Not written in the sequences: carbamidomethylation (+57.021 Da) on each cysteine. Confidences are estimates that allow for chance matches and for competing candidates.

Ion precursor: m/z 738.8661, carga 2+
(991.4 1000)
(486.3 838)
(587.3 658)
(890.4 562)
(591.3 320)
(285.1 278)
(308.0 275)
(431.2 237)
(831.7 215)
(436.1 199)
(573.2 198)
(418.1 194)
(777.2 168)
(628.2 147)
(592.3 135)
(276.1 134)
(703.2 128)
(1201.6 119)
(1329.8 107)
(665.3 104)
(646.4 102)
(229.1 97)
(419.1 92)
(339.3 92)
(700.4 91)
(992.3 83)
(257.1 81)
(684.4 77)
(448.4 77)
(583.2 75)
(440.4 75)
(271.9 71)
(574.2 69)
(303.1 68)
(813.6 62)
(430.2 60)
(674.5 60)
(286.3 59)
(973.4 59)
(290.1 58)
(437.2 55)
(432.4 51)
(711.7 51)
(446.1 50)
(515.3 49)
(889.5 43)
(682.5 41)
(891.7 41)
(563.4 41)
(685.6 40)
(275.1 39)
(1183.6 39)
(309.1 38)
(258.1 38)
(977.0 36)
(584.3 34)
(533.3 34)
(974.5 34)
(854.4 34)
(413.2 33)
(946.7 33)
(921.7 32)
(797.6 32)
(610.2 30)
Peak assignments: b9+ (991.4); y4+ (486.3); y5+ (587.3); b8+ (890.4); a4+ (418.1); b7+ (777.2); b6-H2O+ (628.2); y2+ (276.1); b11+ (1201.6); b12+ (1329.8); b12++ or y12-H2O++ (665.3); b6+ (646.4); y6+ (700.4); b9+ isotope (992.3); a3+ (303.1); y12++ (674.5); b9-H2O+ (973.4); b4+ (446.1); b5-H2O+ (515.3); y6-H2O+ (682.5); b11-H2O+ (1183.6)
Plausible peptides:
  (ac)-SSNDSIMLTPLKE (prob. 99%)
Mods: acetylation on the N-terminus
Chemical formula: C62H105N15O24S
Monoisotopic mass: 1475.7178 Da
Precursor error: -0.1 ppm
Explained intensity: 55%
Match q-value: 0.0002
Source protein: Probable serine hydroxymethyltransferase, cytosolic (SPAC24C9.12c, O13972)
Precursor neutral mass: 1475.718 Da

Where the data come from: Taxonomy: Schizosaccharomyces pombe OY26. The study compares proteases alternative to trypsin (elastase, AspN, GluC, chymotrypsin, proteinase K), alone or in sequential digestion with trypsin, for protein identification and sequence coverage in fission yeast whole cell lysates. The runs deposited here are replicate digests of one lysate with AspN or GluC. Sample details: strain: oy26; material: whole cell lysate; extract: in-gel digest with GluC. The proteins had been digested by Glu-C. MS/MS on LTQ Orbitrap Elite, fragmentation by CID. Fragment masses are of low resolution, good to about 0.5 m/z.